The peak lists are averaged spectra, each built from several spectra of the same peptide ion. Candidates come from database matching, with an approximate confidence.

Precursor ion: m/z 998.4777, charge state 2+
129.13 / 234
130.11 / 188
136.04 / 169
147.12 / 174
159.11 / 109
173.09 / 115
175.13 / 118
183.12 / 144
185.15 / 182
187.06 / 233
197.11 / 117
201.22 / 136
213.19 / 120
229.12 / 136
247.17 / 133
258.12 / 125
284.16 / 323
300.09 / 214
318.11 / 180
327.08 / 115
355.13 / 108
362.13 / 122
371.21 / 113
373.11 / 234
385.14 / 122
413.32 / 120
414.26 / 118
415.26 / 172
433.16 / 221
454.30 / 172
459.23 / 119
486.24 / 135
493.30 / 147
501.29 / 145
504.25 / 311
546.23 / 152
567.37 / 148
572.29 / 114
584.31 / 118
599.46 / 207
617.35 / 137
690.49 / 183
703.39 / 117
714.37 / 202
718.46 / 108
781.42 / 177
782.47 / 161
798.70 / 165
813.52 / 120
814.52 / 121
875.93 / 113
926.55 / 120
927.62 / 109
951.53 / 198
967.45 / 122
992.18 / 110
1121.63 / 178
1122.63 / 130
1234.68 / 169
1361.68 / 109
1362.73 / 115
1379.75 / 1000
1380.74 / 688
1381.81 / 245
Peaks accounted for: y11 (1379.75) | y11 M+1 (1380.74) | y2 (284.16) | b5 (504.25) | y1-H2O (129.13) | b2 (187.06) | b4 (433.16) | b3-H2O (300.09) | y4 (599.46) | y5 or b7 (714.37) | y11(2+) (690.49) | b3 (318.11) | y1 (147.12) | b6 (617.35) | b5-H2O (486.24) | y6 (813.52) | y3 (413.32) | y7 (926.55) | y11-NH3 (1362.73) | y11-H2O (1361.68)
Suggested sequence: ADMDALPVQELVDWEHK
Chance of being right: 0.99
Modifications: none | Chemical formula: C88H134N22O29S | Calculated monoisotopic mass: 1994.9408 Da | Cleavages seen: 11 of 16 | Order not fixed by the main ion series: A1-D2, P7-E10, V12-D13

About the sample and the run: Organism(s): Zea mays. Method used for fragmentation: HCD. Fragment tolerance: 0.5 m/z.